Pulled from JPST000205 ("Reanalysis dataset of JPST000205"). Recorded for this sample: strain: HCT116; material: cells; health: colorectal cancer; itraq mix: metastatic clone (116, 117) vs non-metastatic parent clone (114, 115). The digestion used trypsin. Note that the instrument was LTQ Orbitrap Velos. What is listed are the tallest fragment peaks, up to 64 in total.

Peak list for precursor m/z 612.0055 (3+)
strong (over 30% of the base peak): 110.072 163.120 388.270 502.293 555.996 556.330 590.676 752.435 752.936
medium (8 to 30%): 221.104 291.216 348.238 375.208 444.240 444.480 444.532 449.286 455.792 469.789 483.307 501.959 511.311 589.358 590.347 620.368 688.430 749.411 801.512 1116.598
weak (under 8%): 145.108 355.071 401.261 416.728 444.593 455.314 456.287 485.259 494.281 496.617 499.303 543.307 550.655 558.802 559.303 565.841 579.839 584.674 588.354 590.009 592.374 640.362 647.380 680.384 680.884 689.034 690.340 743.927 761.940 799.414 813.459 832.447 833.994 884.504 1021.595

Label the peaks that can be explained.
- 291.22: y1
- 348.24: y2
- 449.29: y3
- 749.41: y5
- 375.21: y5^2
- 589.36: b3
- 688.43: b4
- 801.51: b5
- 401.26: b5^2
- 469.79: b6^2
- 543.31: b7^2
- 832.45: y6-64
- 590.68: parent-64^3
- 110.07: immonium H

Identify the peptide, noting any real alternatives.
(+144.10)-K(+144.10)GDVLHM(+15.99)HYTGK(+144.10) (confidence 99%)

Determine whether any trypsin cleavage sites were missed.
missed=1; after K1.